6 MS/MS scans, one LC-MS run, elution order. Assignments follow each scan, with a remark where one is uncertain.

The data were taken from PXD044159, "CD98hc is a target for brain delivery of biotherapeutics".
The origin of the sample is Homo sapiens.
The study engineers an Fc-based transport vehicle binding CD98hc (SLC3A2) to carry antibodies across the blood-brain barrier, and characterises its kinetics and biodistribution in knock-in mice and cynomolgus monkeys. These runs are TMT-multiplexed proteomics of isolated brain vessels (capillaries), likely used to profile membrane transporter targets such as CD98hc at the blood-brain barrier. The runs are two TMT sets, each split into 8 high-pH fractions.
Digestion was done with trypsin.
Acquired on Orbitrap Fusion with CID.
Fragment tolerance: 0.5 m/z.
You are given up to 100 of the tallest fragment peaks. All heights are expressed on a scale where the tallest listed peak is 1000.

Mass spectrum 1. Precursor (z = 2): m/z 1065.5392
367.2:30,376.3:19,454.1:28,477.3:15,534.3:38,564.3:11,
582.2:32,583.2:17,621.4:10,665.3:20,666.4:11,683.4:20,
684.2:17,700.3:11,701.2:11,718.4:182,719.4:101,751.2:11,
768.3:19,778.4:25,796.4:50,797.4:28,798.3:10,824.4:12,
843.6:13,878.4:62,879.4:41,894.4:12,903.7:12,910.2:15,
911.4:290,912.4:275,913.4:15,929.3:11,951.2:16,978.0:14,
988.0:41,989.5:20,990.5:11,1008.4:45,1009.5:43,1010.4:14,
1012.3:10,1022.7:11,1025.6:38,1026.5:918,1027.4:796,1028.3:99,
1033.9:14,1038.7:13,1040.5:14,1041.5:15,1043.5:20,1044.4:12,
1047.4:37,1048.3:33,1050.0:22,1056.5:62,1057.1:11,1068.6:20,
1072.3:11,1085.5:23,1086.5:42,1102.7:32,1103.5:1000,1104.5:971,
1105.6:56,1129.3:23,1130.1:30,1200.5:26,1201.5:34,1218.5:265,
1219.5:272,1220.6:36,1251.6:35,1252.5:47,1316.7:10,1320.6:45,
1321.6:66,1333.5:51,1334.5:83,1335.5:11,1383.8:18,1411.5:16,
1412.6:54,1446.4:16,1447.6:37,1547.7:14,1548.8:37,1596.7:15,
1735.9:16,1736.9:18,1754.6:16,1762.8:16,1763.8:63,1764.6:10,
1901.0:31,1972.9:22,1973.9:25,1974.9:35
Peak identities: 477.3 [y2] | 534.3 [y3] | 718.4 [y5] | 878.4 [y6] | 1103.5 [y8] | 1218.5 [y9] | 1333.5 [y10] | 367.2 [b1] | 582.2 [b3] | 796.4 [b5] | 911.4 [b6] | 1026.5 [b7] | 1251.6 [b9] | 989.5 [y7-NH3] | 1085.5 [y8-H2O] | 1086.5 [y8-NH3] | 1200.5 [y9-H2O] | 1201.5 [y9-NH3] | 665.3 [b4-H2O] | 778.4 [b5-H2O] | 1008.4 [b7-H2O] | 719.4 [y5 isotope] | 797.4 [b5 isotope] | 879.4 [y6 isotope] | 990.5 [y7-NH3 isotope]
Proposed sequence: [TMT6plex]-HSQTIDDPQC[Carbamidomethyl]PSGTK[TMT6plex] isolated at M+1 - 0.85

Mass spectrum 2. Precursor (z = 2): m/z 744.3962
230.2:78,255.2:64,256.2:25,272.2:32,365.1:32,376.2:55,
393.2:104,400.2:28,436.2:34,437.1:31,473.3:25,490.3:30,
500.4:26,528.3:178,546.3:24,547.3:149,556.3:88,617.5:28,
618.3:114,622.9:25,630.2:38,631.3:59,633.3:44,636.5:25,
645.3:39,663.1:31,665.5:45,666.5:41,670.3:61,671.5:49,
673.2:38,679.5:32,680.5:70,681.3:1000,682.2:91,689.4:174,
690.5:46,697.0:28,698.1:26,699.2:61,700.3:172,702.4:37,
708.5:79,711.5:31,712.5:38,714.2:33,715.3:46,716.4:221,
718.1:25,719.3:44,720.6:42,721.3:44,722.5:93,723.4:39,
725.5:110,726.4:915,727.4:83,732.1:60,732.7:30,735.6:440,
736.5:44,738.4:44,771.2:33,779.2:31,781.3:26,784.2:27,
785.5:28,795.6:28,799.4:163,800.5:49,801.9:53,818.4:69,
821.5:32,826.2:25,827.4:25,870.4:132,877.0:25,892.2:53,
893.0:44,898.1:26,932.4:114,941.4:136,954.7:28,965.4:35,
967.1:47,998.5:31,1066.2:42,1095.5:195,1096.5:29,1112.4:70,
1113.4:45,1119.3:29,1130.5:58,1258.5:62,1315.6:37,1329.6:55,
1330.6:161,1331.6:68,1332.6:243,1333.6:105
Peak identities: 376.2 [y1] | 490.3 [y2] | 547.3 [y3] | 618.3 [y4] | 689.4 [y5] | 818.4 [y6] | 932.4 [y7] | 393.2 [b1] | 556.3 [b2] | 670.3 [b3] | 799.4 [b4] | 870.4 [b5] | 941.4 [b6] | 998.5 [b7] | 1112.4 [b8] | 473.3 [y2-NH3] | 781.3 [b4-H2O] | 365.1 [a1] | 528.3 [a2] | 1095.5 [y8 or b8-NH3] | 735.6 [precursor-H2O 2+] | 690.5 [y5 isotope] | 1113.4 [b8 isotope]
Proposed sequence: [TMT6plex]-YYNEAAGNK[TMT6plex] - 0.99

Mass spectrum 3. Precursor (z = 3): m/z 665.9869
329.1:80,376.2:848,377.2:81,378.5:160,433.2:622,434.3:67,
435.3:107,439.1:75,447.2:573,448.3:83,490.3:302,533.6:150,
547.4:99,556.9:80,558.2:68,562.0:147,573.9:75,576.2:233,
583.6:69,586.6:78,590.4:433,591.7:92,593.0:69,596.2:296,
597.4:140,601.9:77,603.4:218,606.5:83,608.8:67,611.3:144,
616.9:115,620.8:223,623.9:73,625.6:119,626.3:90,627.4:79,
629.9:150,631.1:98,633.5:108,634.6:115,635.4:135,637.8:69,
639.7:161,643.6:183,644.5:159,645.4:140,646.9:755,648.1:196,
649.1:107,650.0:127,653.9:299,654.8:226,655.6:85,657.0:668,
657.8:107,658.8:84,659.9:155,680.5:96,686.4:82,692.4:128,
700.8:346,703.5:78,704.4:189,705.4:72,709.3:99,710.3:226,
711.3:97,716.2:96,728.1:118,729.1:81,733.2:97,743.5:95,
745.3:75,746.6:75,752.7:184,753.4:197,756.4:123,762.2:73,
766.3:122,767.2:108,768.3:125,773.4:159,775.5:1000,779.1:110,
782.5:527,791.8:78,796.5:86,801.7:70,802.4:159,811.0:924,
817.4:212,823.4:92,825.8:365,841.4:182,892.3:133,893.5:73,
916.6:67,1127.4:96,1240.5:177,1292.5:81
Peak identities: 376.2 [y1] | 433.2 [y2] | 596.2 [y3] | 435.3 [y5 2+] | 447.2 [b7 2+] | 1127.4 [b9] | 700.8 [b11 2+] | 782.5 [b12 2+] | 811.0 [b13 2+] | 620.8 [b10 2+ or y8 2+] | 756.4 [y4 or b6] | 1240.5 [b10 or y8] | 377.2 [y1 isotope] | 434.3 [y2 isotope] | 597.4 [y3 isotope]
Proposed sequence: DYNVYTHSFLC[Carbamidomethyl]YGK[TMT6plex] - 0.99

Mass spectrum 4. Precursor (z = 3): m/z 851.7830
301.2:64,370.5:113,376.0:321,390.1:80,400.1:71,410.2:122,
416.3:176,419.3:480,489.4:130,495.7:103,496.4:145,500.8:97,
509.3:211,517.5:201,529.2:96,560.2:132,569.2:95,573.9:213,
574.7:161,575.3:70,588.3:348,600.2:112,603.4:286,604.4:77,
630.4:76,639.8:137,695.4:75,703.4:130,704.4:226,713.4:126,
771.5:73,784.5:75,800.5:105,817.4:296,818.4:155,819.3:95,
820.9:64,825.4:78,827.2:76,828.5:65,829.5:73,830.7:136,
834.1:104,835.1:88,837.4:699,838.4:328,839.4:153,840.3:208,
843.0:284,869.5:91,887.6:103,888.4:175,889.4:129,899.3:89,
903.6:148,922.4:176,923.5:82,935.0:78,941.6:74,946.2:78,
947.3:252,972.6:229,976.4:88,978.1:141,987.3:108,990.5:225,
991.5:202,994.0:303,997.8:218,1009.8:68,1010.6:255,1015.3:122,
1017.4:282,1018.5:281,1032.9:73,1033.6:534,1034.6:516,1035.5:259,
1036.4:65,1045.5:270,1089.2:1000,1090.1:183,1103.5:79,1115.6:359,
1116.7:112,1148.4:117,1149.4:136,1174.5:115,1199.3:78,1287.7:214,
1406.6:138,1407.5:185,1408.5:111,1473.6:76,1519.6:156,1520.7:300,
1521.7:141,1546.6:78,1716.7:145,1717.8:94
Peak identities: 489.4 [y2] | 603.4 [y3] | 837.4 [y5] | 419.3 [y5 2+] | 1033.6 [y7] | 517.5 [y7 2+] | 560.2 [b3] | 704.4 [b5] | 817.4 [b6] | 888.4 [b7] | 1017.4 [b8] | 1148.4 [b9] | 1406.6 [b11] | 1519.6 [b12] | 1089.2 [b18 2+] | 604.4 [y3 isotope] | 818.4 [b6 isotope] | 838.4 [y5 isotope] | 889.4 [b7 isotope]
Proposed sequence: [TMT6plex]-SQDSGIAEMEELPVPHNIK[TMT6plex] isolated at M+1 - 0.25 or [TMT6plex]-SQ[Deamidated]DSGIAEMEELPVPHNIK[TMT6plex] - 0.15
The 1 Da shift has two readings: isotope or deamidation.

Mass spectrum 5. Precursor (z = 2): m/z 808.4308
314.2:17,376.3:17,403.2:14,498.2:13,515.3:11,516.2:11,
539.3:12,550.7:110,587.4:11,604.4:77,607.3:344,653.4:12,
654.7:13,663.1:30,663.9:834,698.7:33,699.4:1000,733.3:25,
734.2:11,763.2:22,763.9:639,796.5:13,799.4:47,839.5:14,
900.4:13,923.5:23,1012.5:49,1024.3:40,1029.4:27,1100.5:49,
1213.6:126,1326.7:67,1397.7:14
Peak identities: 403.2 [y4] | 604.4 [b4] | 900.4 [b7] | 1029.4 [b8] | 1100.5 [b9] | 550.7 [b9 2+] | 1213.6 [b10] | 1326.7 [b11] | 1397.7 [b12] | 799.4 [precursor-H2O 2+]
Proposed sequence: [TMT6plex]-GPGYPQAEALLAEA - 0.90

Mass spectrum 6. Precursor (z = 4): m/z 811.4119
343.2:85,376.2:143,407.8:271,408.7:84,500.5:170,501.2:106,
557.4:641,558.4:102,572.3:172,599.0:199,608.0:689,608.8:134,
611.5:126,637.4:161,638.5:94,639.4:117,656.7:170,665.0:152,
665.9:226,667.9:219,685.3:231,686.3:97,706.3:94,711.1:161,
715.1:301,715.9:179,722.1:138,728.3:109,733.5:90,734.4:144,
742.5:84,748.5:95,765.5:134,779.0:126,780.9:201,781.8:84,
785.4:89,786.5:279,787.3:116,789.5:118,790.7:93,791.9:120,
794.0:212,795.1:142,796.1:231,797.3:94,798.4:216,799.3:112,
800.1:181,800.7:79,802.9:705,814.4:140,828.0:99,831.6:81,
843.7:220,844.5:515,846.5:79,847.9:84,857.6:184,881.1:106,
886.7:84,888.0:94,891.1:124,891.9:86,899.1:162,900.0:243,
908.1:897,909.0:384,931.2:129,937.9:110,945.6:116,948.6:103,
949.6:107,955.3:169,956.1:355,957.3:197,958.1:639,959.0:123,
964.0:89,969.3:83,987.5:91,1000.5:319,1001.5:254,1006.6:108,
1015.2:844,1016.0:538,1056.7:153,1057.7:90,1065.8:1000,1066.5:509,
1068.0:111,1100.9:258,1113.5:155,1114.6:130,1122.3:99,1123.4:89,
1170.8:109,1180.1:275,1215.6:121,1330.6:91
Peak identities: 722.1 [y13 2+] | 908.1 [y16 2+] | 1015.2 [y18 2+] | 1065.8 [y19 2+] | 1122.3 [y20 2+] | 572.3 [b3] | 685.3 [b4] | 814.4 [b5] | 1000.5 [b7] | 608.0 [b9 2+] | 715.1 [b11 2+] | 786.5 [y14 2+ or a5] | 686.3 [b4 isotope] | 1001.5 [b7 isotope]
Proposed sequence: [TMT6plex]-LTQLEADLTDVQDENFNANHALSGLER - 0.99